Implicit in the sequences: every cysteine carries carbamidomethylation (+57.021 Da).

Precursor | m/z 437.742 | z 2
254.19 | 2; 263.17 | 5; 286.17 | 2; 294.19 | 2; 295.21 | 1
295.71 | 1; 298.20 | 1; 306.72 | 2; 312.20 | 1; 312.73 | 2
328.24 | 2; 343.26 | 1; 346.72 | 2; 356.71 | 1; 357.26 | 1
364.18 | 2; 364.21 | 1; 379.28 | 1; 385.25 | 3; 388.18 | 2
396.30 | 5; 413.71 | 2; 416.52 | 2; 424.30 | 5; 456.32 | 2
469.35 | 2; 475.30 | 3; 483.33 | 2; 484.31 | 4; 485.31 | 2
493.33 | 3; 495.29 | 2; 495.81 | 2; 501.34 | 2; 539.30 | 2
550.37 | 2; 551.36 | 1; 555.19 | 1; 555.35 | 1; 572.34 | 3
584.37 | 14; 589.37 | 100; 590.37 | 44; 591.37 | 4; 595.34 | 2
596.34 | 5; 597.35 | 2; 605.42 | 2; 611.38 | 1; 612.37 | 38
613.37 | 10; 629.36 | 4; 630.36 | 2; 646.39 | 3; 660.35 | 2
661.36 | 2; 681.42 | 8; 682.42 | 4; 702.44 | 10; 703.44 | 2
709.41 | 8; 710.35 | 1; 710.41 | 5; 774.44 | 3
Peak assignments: 263.17 = y2 | 646.39 = y5 | 385.25 = b3 | 484.31 = b4 | 612.37 = b5 | 709.41 = b6 | 629.36 = y5-17 | 595.34 = b5-17 | 584.37 = a5 | 681.42 = a6 | 485.31 = b4 M+1 | 613.37 = b5 M+1 | 630.36 = y5-17 M+1 | 710.35 = b6 M+1
Putative peptide: DLRVQPF
Posterior probability: 65%
Also possible: VERVQPF, probability 10%

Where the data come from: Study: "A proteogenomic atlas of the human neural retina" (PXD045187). Sample origin: Homo sapiens. Conditions of this sample: material: neural retina; clinical group: healthy (no visual impairment). Enzymatic digestion was performed using chymotrypsin. Measurements were performed with timsTOF Pro 2 as the instrument. Fragment m/z values are accurate only to about 0.5.